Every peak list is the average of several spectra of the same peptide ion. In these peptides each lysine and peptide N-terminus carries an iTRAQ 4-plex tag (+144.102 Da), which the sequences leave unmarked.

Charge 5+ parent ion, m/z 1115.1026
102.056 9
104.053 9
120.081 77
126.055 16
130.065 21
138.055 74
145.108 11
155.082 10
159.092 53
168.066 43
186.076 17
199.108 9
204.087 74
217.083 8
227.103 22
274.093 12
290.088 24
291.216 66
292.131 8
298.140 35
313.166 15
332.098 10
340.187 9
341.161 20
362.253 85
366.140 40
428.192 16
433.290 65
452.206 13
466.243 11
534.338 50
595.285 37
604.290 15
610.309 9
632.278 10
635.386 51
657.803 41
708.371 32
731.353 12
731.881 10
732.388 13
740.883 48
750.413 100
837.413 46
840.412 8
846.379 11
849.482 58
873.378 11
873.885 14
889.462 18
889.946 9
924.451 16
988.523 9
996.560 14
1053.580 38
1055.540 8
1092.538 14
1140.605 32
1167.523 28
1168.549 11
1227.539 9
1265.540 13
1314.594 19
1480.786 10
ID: SSFELESENFMENGANIAEDDNHVHAQQS[+79.9663]PLEPEAPGWSGFVDTTAAK
Estimated confidence: 0.90
Other contenders: none in contention
Molecular formula: C232[13C]6H353N62[15N]2O87PS
Interpreted peaks:
102.056 9 imm E
104.053 9 imm M
120.081 77 imm F
126.055 16 unknown
130.065 21 unknown
138.055 74 unknown
145.108 11 tag ion
155.082 10 int. PG
159.092 53 imm W
168.066 43 unknown
186.076 17 unknown
199.108 9 int. EP-CO
204.087 74 unknown
217.083 8 int. ES
227.103 22 int. EP
274.093 12 unknown
290.088 24 unknown
291.216 66 y1
292.131 8 int. SGF
298.140 35 int. PEA
313.166 15 unknown
332.098 10 unknown
340.187 9 int. PLE
341.161 20 int. PGW
362.253 85 y2
366.140 40 unknown
428.192 16 int. PGWS
433.290 65 y3
452.206 13 unknown
466.243 11 b3
534.338 50 y4
595.285 37 b4
604.290 15 unknown
610.309 9 unknown
632.278 10 int. PGWSGF
635.386 51 y5
657.803 41 unknown
708.371 32 b5
731.353 12 unknown
731.881 10 y13-H2O 2+
732.388 13 y13-H2O 2+ M+1
740.883 48 y13 2+
750.413 100 y6
837.413 46 b6
840.412 8 unknown
846.379 11 unknown
849.482 58 y7
873.378 11 unknown
873.885 14 unknown
889.462 18 unknown
889.946 9 unknown
924.451 16 b7
988.523 9 unknown
996.560 14 y8
1053.580 38 y9
1055.540 8 unknown
1092.538 14 unknown
1140.605 32 y10
1167.523 28 b9
1168.549 11 unknown
1227.539 9 unknown
1265.540 13 b32 3+
1314.594 19 b10
1480.786 10 unknown

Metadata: The sample is from Mus musculus. Note that fragmentation was by HCD.